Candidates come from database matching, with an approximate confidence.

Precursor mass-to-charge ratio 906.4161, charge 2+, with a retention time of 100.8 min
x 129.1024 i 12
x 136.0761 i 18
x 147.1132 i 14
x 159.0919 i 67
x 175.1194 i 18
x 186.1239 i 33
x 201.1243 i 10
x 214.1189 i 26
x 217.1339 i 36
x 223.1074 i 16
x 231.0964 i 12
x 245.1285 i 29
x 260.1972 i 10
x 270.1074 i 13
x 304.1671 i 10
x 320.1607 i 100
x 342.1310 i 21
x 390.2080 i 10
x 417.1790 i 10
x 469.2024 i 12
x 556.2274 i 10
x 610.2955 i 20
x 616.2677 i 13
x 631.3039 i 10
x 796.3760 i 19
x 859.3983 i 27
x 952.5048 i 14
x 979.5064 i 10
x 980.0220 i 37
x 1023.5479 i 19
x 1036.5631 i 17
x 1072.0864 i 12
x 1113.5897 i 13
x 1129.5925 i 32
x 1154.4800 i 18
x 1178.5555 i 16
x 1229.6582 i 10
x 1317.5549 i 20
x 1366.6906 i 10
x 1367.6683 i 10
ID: NVEGSFPGDFTLGGNPFG - 60%
Interpreted peaks:
a2: 186.1239
b2: 214.1189
y2: 223.1074
int PGD: 270.1074
y3: 320.1607
y4-NH3: 417.1790
b5-H2O: 469.2024
b6-H2O: 616.2677
int PGDFTL: 631.3039
y12: 1178.5555

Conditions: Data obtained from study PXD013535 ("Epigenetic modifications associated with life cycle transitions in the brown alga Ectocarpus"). Species: Ectocarpus siliculosus. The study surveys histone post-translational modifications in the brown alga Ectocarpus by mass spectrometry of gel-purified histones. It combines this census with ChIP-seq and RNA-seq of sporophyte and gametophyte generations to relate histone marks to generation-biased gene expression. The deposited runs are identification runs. Recorded for this sample: strain: Ec32; material: histones from isolated nuclei; extract: acid-extracted histones, SDS-PAGE gel band, protease digest. Digestion enzyme: trypsin. Fragment spectra were generated by HCD and measured on Q Exactive HF-X.